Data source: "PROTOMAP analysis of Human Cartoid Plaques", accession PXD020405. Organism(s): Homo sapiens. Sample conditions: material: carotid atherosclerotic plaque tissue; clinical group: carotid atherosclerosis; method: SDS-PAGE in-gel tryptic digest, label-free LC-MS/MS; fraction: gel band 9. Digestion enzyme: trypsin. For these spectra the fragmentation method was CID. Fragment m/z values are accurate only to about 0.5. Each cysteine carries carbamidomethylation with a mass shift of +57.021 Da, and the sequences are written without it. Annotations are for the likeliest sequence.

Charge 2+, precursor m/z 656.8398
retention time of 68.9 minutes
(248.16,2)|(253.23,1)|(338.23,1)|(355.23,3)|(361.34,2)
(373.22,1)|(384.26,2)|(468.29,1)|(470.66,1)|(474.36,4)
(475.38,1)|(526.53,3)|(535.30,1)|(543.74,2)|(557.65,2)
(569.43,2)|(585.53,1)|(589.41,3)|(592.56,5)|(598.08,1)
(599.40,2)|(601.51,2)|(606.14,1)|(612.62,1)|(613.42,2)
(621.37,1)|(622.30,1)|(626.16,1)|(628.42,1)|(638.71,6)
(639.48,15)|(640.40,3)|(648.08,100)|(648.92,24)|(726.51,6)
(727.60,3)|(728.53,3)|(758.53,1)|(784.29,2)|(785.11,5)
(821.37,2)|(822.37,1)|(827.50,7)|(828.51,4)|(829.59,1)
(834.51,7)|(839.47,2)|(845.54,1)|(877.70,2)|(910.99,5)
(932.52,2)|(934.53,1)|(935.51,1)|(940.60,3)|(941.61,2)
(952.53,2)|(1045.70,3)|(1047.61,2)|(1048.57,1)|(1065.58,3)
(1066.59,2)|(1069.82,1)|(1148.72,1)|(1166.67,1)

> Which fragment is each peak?
y2 248.16; y3 361.34; y4 474.36; y5 589.41; y6 726.51; y7 827.50; y8 940.60; y10++ 592.56; b8 952.53; b9 1065.58; b3-H2O 355.23; b7-H2O 821.37; parent-H2O++ 648.08; y4 M+1 475.38; y6 M+1 727.60; y7 M+1 828.51; y8 M+1 941.61; b9 M+1 1066.59

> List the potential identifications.
1) ENELTHDIITK	confident

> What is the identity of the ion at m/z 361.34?
The peak at m/z 361.34 is y3: the last 3 residues (ITK), charge 1+.